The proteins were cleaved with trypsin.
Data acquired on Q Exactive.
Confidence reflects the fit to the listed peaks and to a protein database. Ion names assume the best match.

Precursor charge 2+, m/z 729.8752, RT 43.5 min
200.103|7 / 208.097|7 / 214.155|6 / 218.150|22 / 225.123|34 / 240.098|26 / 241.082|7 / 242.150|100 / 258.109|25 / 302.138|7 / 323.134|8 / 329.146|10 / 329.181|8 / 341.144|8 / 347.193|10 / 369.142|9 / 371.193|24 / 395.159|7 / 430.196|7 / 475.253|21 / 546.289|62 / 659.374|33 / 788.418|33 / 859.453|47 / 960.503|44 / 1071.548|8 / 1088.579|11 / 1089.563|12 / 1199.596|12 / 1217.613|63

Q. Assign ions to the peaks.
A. 218.150 -> y_2 +AK | 347.193 -> y_3 +E | 475.253 -> y_4 +Q | 546.289 -> y_5 +A | 659.374 -> y_6 +I | 788.418 -> y_7 +E | 859.453 -> y_8 +A | 960.503 -> y_9 +T | 1217.613 -> y_11 +EQ | 242.150 -> b_2 +LQ | 371.193 -> b_3 +E | 329.181 -> y_3-H2O | 1199.596 -> y_11-H2O | 225.123 -> b_2-NH3 | 214.155 -> a_2 | 200.103 -> internal-AQ | 240.098 -> internal-QE-H2O | 258.109 -> internal-QE | 302.138 -> internal-TAE | 329.146 -> internal-AQE | 430.196 -> internal-EQTA

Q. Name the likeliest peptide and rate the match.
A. {"LQEQTAEIAQEAK": 0.99}

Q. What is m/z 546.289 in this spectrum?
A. That peak, m/z 546.289, is y_5: the last 5 residues (AQEAK), charge 1+.